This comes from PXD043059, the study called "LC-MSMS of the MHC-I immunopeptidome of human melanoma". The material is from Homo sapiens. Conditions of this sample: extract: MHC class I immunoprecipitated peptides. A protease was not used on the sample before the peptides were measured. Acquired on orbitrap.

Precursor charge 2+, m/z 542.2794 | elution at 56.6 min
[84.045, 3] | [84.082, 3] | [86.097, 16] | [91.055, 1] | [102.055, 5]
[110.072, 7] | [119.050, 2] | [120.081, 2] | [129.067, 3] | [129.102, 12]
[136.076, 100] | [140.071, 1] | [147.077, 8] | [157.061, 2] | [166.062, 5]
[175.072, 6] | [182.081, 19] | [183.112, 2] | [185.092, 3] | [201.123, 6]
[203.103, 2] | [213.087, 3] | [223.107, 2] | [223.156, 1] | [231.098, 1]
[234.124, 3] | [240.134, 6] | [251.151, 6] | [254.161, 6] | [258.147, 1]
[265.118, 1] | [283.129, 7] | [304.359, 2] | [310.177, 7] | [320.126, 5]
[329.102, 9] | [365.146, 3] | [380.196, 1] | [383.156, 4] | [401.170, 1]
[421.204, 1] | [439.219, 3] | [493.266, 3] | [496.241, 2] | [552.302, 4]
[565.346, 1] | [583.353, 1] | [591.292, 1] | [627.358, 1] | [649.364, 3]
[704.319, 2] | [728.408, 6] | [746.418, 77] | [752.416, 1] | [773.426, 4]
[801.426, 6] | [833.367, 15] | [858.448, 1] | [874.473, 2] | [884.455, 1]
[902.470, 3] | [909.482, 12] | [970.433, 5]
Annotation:
| m/z | ion |
|---|---|
| 182.081 | y(1) +Y |
| 283.129 | y(2) +T |
| 493.266 | y(4) +PL |
| 649.364 | y(5) +R |
| 746.418 | y(6) +P |
| 909.482 | y(7) +Y |
| 175.072 | b(2) +SS |
| 591.292 | b(5) +YPR |
| 801.426 | b(7) +PL |
| 902.470 | b(8) +T |
| 265.118 | y(2)-H2O |
| 728.408 | y(6)-H2O |
| 157.061 | b(2)-H2O |
| 320.126 | b(3)-H2O |
| 884.455 | b(8)-H2O |
| 147.077 | a(2) |
| 773.426 | a(7) |
| 874.473 | a(8) |
| 254.161 | PR internal |
| 565.346 | PRPLT internal |
| 86.097 | imm. L/I |
| 136.076 | imm. Y |
Sequence: SSYPRPLTY
Conf.: 0.99
Alternative assignments: -
PTMs: none
Precursor mass error: +4.2 ppm
Cleavages seen: 6 of 8
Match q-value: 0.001
Taxon: Homo sapiens